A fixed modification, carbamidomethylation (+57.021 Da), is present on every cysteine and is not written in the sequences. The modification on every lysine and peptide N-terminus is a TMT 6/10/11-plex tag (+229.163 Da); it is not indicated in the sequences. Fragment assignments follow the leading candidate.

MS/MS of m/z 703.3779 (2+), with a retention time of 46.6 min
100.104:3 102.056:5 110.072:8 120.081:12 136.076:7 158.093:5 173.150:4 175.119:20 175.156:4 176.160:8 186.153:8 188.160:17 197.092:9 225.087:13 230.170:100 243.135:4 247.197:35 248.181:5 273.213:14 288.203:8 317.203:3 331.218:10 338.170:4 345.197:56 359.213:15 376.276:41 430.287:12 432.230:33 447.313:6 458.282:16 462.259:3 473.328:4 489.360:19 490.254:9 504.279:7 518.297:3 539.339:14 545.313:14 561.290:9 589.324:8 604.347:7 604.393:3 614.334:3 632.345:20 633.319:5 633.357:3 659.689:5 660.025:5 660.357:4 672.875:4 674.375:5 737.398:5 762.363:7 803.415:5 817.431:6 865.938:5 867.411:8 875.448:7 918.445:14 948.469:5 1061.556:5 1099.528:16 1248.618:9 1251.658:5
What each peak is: [(230.170, "intact tag"), (345.197, "b1"), (376.276, "y1"), (458.282, "b2"), (539.339, "y2"), (430.287, "a2"), (867.411, "b5"), (589.324, "b3"), (136.076, "Imm-Y"), (817.431, "y4"), (948.469, "y5"), (1061.556, "y6"), (317.203, "a1")]
Call: DIMDYYK
Estimated probability: 95%
Molecular formula: C59[13C]8H102N10[15N]2O18S
Mass error: +3.4 ppm
Cleavages seen: 5 of 6
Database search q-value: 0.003
From protein: Zinc-alpha-2-glycoprotein (Azgp1, Q64726)
Location: 98-104
Observed mass: 1404.741 Da

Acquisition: The sample analysed here came from Mus musculus. The sample: strain: C57BL/6 background; material: tibialis anterior muscle; health: mixed: healthy and Duchenne muscular dystrophy models; multiplexed genotypes: wild type, mdx, mdx52 (3 mice each); fraction: IEF fraction 26. Proteolysis was carried out with trypsin. Acquired on Q Exactive with HCD.